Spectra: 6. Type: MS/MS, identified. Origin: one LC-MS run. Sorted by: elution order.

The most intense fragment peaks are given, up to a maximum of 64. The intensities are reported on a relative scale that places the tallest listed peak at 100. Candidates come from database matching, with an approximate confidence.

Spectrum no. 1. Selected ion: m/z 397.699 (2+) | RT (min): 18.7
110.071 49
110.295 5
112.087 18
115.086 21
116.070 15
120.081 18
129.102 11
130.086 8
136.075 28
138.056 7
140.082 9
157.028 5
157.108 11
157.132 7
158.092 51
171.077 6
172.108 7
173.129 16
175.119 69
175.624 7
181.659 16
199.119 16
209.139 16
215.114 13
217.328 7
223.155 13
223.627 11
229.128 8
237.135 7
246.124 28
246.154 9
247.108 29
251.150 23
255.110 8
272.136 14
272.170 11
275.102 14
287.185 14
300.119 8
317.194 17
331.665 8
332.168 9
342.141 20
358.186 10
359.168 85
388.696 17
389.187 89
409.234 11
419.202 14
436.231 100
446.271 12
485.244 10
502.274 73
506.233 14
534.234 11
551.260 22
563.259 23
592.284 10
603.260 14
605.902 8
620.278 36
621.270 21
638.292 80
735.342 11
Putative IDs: {"RSDFGGR": "almost certain"}
Chemical formula: C32H51N13O11 | Protein's organism: Mycobacterium tuberculosis
Peak labels:
immonium R-NH3: 112.087
immonium F: 120.081
y1-H2O: 157.108
y1-NH3: 158.092
y1: 175.119
y2-NH3: 215.114
y3-NH3: 272.136
b3-NH3: 342.141
b3: 359.168
precursor-H2O^2+: 388.696
precursor-NH3^2+: 389.187
y4-NH3: 419.202
y4: 436.231
b4: 506.233
y5-NH3: 534.234
y5: 551.260
b5: 563.259
a6: 592.284
b6-NH3: 603.260
b6: 620.278
y6-NH3: 621.270
y6: 638.292

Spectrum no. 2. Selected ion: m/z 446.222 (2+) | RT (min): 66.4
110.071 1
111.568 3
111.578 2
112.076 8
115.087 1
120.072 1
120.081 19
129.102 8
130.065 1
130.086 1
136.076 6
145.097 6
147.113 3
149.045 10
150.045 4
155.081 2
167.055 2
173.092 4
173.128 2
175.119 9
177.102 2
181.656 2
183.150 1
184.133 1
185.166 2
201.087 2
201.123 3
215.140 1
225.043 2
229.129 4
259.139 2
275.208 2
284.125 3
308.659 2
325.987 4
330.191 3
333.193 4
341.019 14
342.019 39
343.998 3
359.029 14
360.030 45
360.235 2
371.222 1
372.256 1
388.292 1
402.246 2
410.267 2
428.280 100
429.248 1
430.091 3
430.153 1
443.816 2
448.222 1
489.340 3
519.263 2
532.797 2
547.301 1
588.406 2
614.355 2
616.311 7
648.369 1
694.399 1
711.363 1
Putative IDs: {"AGFPADWK": "highly likely"}
Chemical formula: C43H58N10O11 | Protein's organism: Mycobacterium tuberculosis
Peak labels:
immonium F: 120.081
y1-H2O: 129.102
y1-NH3: 130.086
y1: 147.113
y5^2+: 308.659
y2: 333.193
y3: 448.222
y4: 519.263
y5: 616.311

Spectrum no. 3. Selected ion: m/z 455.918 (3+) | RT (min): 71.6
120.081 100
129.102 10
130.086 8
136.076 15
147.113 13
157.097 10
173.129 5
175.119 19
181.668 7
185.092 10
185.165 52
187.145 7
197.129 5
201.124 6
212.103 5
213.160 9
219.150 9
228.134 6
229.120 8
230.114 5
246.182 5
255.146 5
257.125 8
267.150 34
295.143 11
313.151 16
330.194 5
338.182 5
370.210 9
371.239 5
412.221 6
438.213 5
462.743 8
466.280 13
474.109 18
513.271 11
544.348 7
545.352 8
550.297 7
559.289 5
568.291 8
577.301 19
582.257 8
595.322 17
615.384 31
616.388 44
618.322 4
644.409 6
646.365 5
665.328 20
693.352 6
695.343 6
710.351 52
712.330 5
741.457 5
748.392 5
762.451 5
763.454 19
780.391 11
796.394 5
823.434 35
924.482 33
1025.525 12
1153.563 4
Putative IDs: {"LVGATTLDEYRK": "almost certain"}
Chemical formula: C60H100N16O20 | Protein's organism: Mycobacterium tuberculosis
Peak labels:
y1-H2O: 129.102
y1-NH3: 130.086
immonium Y: 136.076
y1: 147.113
a2: 185.165
int GAT-H2O: 212.103
b2: 213.160
int VGA: 228.134
int GAT: 230.114
y6^2+: 412.221
y7^2+: 462.743
y3: 466.280
y8^2+: 513.271
y10-H2O^2+: 568.291
y10^2+: 577.301
y4: 595.322
y11-NH3^2+: 618.322
y5: 710.351
y6: 823.434
y7: 924.482
y8: 1025.525

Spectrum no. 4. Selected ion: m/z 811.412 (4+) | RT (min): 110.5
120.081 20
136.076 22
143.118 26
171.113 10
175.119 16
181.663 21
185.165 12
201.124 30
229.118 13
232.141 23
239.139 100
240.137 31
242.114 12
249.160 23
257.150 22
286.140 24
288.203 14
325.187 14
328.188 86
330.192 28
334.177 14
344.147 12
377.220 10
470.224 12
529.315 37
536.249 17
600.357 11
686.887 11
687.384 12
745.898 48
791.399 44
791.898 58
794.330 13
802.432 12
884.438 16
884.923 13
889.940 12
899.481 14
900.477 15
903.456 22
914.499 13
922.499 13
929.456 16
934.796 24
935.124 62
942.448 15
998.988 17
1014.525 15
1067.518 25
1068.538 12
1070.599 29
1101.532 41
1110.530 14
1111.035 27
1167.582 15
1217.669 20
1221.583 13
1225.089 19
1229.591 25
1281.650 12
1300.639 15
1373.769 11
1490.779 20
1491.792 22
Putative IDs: {"[+42.0106]-TLAIPSGIDLSHIDADARPQDDLFGHVNGR": "highly likely"}
Chemical formula: C140H220N42O47 | Protein's organism: Mycobacterium tuberculosis
Peak labels:
immonium F: 120.081
y1: 175.119
y2: 232.141
b2-H2O: 239.139
int PSG: 242.114
b2: 257.150
int GID: 286.140
b3: 328.188
int DDL: 344.147
int PSGID: 470.224
y14^2+: 791.399
y14^2+ 13C: 791.898
y16^2+: 884.438
y8: 899.481
y8 13C: 900.477
y26^3+: 934.796
y26^3+ 13C: 935.124
y9: 1014.525
y20-H2O^2+: 1101.532
y20^2+: 1110.530
y20^2+ 13C: 1111.035
y24-H2O^2+: 1300.639

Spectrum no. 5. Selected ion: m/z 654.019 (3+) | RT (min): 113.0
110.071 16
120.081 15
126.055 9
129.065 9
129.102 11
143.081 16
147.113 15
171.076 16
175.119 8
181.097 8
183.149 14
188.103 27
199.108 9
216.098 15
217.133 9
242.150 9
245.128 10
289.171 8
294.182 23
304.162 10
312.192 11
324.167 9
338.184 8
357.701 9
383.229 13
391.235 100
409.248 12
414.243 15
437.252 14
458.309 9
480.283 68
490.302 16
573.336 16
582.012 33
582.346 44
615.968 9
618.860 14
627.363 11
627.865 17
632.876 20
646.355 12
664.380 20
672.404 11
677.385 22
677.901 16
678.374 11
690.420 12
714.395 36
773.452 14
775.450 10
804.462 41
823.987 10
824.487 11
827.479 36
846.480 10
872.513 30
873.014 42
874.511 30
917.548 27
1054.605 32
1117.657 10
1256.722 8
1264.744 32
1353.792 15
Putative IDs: {"QLLEQLTEMTTVDAVIR": "highly likely"}
Chemical formula: C84H146N22O29S | Protein's organism: Mycobacterium tuberculosis
Peak labels:
y1: 175.119
b2: 242.150
y4: 458.309
y5: 573.336
y6: 672.404
y7: 773.452
Further peaks fit a co-eluting peptide: NTPPTLAPIGGILSHVPFK [z=3] - y1 147.113, b2 216.098, y2 294.182, y3 391.235, y4 490.302, y5 627.363, y6 714.395, y7 827.479, y10 1054.605, y12 1264.744

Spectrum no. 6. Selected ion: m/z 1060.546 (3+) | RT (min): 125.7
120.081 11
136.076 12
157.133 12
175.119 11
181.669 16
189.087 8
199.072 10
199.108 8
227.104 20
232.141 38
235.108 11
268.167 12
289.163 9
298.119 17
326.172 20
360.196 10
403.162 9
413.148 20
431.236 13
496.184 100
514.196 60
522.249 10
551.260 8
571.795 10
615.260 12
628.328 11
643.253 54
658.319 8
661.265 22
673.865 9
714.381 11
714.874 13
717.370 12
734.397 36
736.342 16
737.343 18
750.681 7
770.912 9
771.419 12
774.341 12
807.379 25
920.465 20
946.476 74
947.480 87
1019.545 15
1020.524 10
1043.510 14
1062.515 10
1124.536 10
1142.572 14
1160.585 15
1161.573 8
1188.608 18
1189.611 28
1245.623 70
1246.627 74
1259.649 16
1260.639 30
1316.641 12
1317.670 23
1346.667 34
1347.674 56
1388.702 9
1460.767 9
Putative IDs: {"ALGDTGLTSTGSVLATLAYAAPEVLAGQGFDGR": "highly likely"}
Chemical formula: C139H223N37O48 | Protein's organism: Mycobacterium tuberculosis
Peak labels:
immonium F: 120.081
immonium Y: 136.076
a2: 157.133
y1: 175.119
y2: 232.141
int PEV: 326.172
y5: 551.260
b7: 628.328
y7: 736.342
y8: 807.379
y9: 920.465
y10: 1019.545
b12-H2O: 1043.510
b13-H2O: 1142.572
b13: 1160.585
y12: 1245.623
y12 13C: 1246.627
y13: 1316.641
y30-H2O^2+: 1460.767

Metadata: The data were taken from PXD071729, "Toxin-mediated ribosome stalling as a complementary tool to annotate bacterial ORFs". Organism of origin: Mycobacterium tuberculosis H37Rv. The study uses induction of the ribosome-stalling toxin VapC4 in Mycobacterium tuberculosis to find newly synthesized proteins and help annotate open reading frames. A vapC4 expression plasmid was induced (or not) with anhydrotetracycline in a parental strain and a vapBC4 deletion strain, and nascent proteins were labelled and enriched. The digestion used trypsin. Mass spectrometer used: Orbitrap Eclipse.